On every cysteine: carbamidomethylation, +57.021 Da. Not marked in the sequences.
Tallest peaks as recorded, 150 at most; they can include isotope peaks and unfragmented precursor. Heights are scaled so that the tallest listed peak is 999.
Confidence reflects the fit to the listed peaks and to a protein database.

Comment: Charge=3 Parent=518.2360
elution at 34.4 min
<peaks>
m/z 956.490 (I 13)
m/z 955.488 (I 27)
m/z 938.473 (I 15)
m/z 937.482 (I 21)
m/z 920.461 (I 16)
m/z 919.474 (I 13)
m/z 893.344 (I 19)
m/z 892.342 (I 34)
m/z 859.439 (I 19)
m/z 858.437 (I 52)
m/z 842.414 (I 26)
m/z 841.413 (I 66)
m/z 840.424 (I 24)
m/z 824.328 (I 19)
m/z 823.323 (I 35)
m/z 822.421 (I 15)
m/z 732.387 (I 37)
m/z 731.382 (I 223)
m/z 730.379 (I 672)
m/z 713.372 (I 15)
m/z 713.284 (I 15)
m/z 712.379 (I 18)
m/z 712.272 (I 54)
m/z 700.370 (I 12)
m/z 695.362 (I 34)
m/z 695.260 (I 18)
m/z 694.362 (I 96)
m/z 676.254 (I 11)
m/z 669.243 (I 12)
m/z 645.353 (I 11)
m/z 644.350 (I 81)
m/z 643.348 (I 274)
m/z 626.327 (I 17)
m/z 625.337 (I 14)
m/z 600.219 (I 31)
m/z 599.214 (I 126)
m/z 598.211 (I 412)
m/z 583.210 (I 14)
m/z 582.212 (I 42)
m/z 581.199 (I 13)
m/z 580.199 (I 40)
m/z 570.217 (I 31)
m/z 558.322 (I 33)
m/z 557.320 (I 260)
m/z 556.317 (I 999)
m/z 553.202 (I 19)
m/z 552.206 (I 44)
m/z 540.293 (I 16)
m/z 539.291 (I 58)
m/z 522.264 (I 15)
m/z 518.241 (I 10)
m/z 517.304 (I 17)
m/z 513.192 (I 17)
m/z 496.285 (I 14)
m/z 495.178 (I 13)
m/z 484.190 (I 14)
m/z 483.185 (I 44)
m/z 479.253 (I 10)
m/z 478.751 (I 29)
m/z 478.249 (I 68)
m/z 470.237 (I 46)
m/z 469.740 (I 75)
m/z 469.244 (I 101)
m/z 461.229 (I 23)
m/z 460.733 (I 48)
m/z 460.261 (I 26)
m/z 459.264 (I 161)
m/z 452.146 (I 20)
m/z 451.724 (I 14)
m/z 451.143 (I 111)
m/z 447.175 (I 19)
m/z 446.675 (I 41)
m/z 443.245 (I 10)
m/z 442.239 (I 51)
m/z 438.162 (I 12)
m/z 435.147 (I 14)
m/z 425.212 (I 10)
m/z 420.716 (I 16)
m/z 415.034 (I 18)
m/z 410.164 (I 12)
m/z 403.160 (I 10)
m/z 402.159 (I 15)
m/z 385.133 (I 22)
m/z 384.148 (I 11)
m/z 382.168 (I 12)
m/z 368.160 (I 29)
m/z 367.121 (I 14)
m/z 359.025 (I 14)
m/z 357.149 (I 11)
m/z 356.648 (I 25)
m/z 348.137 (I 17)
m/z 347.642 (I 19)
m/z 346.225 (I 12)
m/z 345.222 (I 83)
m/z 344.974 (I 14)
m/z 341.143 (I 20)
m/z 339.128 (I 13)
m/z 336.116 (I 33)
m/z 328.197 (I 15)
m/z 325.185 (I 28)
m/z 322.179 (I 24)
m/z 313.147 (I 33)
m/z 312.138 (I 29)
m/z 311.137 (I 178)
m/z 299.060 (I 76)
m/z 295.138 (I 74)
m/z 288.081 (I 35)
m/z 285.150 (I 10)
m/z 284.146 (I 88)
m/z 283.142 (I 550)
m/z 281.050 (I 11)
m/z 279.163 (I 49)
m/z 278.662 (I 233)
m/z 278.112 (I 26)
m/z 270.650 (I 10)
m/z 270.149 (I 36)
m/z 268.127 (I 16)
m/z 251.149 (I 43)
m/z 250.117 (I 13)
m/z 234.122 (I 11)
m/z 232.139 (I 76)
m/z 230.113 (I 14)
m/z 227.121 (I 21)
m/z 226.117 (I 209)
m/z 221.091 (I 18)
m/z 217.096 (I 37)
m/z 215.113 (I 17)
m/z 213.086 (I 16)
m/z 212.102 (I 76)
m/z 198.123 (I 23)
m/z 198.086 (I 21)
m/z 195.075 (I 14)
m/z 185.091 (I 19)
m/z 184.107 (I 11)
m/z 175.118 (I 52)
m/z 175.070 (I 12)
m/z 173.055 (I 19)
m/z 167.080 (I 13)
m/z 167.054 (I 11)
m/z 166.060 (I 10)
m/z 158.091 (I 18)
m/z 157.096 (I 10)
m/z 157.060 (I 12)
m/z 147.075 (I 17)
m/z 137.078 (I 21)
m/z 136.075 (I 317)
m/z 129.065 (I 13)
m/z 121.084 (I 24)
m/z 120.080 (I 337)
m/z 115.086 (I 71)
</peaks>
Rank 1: FYGDDPQSSPNLGR 99%
Calculated monoisotopic mass: 1551.6954 Da; Error: -5.9 ppm; Matched intensity: 83%; Protein match: Aldehyde dehydrogenase family 3 member B1 (ALDH3B1, P43353); Taxon: Homo sapiens; Observed mass: 1551.686 Da; Residues whose order the peaks leave open: F1-Y2
Assigned peaks:
F immonium: 120.080
F immonium isotope: 121.084
Y immonium: 136.075
Y immonium isotope: 137.078
int(SS-CO): 147.075
int(SS-H2O): 157.060
int(SP-CO): 157.096
y1-NH3: 158.091
int(SP-H2O): 167.080
int(GD): 173.055
int(SS): 175.070
y1: 175.118
int(PN-CO): 184.107
int(SP): 185.091
int(PQ-CO): 198.123
int(PN): 212.102
int(DP): 213.086
y2-NH3: 215.113
int(YG): 221.091
int(PQ): 226.117
int(PQ) isotope: 227.121
y2: 232.139
y5-NH3 2+: 270.149
y5-NH3 2+ isotope: 270.650
y5 2+: 278.662
y5 2+ isotope: 279.163
a2: 283.142
a2 isotope: 284.146
a2 2nd isotope: 285.150
int(GDD): 288.081
int(PQS-H2O): 295.138
b2: 311.137
b2 isotope: 312.138
int(PQS): 313.147
y6 2+: 322.179
int(PNL): 325.185
y3-NH3: 328.197
int(YGD): 336.116
int(DPQ): 341.143
y3: 345.222
y3 isotope: 346.225
b3: 368.160
int(GDDP): 385.133
y8-H2O 2+: 420.716
y4-NH3: 442.239
y4-NH3 isotope: 443.245
int(YGDD): 451.143
int(YGDD) isotope: 452.146
y4: 459.264
y9-H2O 2+: 469.244
y9 2+: 478.249
y9 2+ isotope: 478.751
y9 2+ 2nd isotope: 479.253
b4: 483.185
b4 isotope: 484.190
y5-NH3: 539.291
y5-NH3 isotope: 540.293
y5: 556.317
y5 isotope: 557.320
y5 2nd isotope: 558.322
a5: 570.217
b5-H2O: 580.199
b5-H2O isotope: 581.199
b5: 598.211
b5 isotope: 599.214
b5 2nd isotope: 600.219
y6-H2O: 625.337
y6-NH3: 626.327
y6: 643.348
y6 isotope: 644.350
y6 2nd isotope: 645.353
b6: 695.260
y7: 730.379
y7 isotope: 731.382
y7 2nd isotope: 732.387
b7: 823.323
b7 isotope: 824.328
y8-H2O: 840.424
y8-NH3: 841.413
y8-NH3 isotope: 842.414
y8: 858.437
y8 isotope: 859.439
b8-H2O: 892.342
b8-H2O isotope: 893.344
y9-H2O: 937.482
y9: 955.488
y9 isotope: 956.490

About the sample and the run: The sample derives from Homo sapiens. Cleavage enzyme: trypsin. Fragment ions were generated by HCD.